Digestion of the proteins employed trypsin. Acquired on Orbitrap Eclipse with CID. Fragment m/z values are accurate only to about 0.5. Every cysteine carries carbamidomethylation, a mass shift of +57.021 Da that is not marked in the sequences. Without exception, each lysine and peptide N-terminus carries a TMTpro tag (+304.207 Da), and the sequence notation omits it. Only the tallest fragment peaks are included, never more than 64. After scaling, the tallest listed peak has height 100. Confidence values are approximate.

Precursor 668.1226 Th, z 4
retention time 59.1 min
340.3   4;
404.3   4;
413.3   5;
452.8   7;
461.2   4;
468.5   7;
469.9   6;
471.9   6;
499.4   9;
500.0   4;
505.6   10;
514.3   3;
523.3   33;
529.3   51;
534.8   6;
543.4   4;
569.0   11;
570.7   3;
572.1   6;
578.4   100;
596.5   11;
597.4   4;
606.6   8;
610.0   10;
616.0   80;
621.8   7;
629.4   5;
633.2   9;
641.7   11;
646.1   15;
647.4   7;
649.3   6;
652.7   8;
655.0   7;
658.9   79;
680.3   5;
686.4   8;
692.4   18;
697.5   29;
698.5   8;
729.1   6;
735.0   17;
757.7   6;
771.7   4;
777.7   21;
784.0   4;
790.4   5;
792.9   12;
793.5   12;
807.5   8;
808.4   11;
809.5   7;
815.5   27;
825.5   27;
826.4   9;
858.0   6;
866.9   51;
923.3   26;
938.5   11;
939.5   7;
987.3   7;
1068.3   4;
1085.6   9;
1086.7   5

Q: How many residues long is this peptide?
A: Residue count: 19.

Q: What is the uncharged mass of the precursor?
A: The m/z less the proton mass (1.00728), all multiplied by 4, is 2668.461 Da.

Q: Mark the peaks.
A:
- b12(3+), 616.0
- b10(3+), 529.3
- b11(2+), 866.9
- y6, 697.5
- y7, 825.5
- b17(3+), 815.5
- b12(2+), 923.3
- b16(3+), 777.7
- b14(3+), 692.4
- b15(3+), 735.0
- y7-NH3, 808.4
- y8, 938.5
- y5, 596.5
- b9(3+), 505.6
- y7 M+1, 826.4
- y9, 1085.6
- y6 M+1, 698.5
- y7-H2O, 807.5
- y7-NH3 M+1, 809.5
- y8 M+1, 939.5
- y4, 468.5
- b13(2+), 987.3
- b9(2+), 757.7
- y8(2+), 469.9
- y9 M+1, 1086.7
- y7(2+), 413.3
- y11(2+), 629.4
- y5 M+1, 597.4
- y3, 340.3
- y9(2+), 543.4

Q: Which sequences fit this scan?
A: PKPHSEAGTAFIQTQQLHA 99%

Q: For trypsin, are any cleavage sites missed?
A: The peptide contains none.